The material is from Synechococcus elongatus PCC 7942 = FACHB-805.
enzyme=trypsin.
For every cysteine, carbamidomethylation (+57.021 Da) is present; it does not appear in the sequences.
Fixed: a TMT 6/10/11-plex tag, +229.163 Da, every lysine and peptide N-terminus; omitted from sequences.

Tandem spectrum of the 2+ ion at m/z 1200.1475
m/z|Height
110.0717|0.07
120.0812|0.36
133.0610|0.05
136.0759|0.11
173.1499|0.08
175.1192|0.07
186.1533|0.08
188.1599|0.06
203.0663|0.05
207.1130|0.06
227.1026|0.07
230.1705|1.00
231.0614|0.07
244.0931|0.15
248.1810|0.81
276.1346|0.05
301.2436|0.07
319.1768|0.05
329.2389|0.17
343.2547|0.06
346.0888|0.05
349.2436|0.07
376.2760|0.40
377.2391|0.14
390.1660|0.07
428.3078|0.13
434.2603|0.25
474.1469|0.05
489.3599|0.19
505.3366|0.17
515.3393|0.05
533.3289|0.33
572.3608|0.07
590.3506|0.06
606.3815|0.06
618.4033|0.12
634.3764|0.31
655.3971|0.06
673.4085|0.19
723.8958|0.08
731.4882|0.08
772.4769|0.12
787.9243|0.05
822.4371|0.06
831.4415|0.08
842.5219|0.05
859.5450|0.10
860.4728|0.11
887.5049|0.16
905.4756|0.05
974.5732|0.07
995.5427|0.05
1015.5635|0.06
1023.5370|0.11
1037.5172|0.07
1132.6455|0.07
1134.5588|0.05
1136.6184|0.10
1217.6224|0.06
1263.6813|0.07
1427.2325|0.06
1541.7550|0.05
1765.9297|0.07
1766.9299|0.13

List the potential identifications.
FGVTPEYLMSADQLEIK [confident, 99%]

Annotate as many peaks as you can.
* 376.2760 = y(1)
* 489.3599 = y(2)
* 618.4033 = y(3)
* 731.4882 = y(4)
* 859.5450 = y(5)
* 974.5732 = y(6)
* 1132.6455 = y(8)
* 1263.6813 = y(9)
* 1765.9297 = y(13)
* 377.2391 = b(1)
* 434.2603 = b(2)
* 533.3289 = b(3)
* 634.3764 = b(4)
* 860.4728 = b(6)
* 1023.5370 = b(7)
* 1136.6184 = b(8)
* 842.5219 = y(5)-NH3
* 349.2436 = a(1)
* 505.3366 = a(3)
* 606.3815 = a(4)
* 995.5427 = a(7)
* 390.1660 = int PEY
* 120.0812 = imm F
* 136.0759 = imm Y
* 230.1705 = whole tag
* 1766.9299 = y(13) M+1

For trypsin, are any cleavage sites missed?
None were missed.

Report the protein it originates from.
glutamate synthase (ferredoxin) (Synpcc7942_0890, Q31PU9), residues 969 to 985 (other genes whose proteins hold it: 1).

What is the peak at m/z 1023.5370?
m/z 1023.5370 is due to b(7), that is, the first 7 residues (FGVTPEY), charge 1+.